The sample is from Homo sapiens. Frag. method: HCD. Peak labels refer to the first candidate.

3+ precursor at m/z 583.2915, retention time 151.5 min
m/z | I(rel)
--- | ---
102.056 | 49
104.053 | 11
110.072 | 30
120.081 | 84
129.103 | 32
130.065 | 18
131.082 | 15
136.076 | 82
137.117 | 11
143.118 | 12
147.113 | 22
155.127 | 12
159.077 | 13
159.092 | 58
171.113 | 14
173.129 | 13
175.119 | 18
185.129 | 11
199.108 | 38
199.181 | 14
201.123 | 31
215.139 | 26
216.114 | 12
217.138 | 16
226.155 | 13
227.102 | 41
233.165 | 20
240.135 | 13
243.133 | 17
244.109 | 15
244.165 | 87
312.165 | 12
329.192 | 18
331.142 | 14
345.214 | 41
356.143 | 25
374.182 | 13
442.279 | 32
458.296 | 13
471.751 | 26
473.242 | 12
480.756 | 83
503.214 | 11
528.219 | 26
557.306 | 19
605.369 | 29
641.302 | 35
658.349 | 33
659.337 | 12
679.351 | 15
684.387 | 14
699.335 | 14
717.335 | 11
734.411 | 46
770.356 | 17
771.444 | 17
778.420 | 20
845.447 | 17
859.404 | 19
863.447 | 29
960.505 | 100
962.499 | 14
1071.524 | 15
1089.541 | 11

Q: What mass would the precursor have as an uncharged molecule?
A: The calculation (m/z − 1.00728) × 3 returns 1746.853 Da.

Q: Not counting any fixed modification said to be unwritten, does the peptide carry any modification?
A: No, none to report.

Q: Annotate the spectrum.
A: 102.056 [Imm-E]; 120.081 [Imm-F]; 129.103 [y1-H2O]; 131.082 [a2]; 147.113 [y1]; 159.077 [b2]; 159.092 [Imm-W]; 171.113 [int(TP-CO)]; 173.129 [int(SI-CO)]; 199.108 [int(TP)]; 201.123 [int(SI)]; 215.139 [int(LT)]; 216.114 [int(GW-CO)]; 226.155 [y2-H2O]; 227.102 [int(EP)]; 243.133 [int(IE)]; 244.109 [int(GW)]; 244.165 [y2]; 331.142 [int(SGW)]; 345.214 [y3]; 356.143 [int(EPE)]; 458.296 [y4]; 471.751 [y8-H2O(2+)]; 480.756 [y8(2+)]; 503.214 [int(PEEF)]; 528.219 [b6-H2O]; 605.369 [y5]; 641.302 [b7-H2O]; 734.411 [y6]; 770.356 [b8-H2O]; 845.447 [y7-H2O]; 863.447 [y7]; 960.505 [y8]; 1071.524 [y9-H2O]; 1089.541 [y9]

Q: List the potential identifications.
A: ASGWGSIEPEEFLTPK
Est. probability: 99%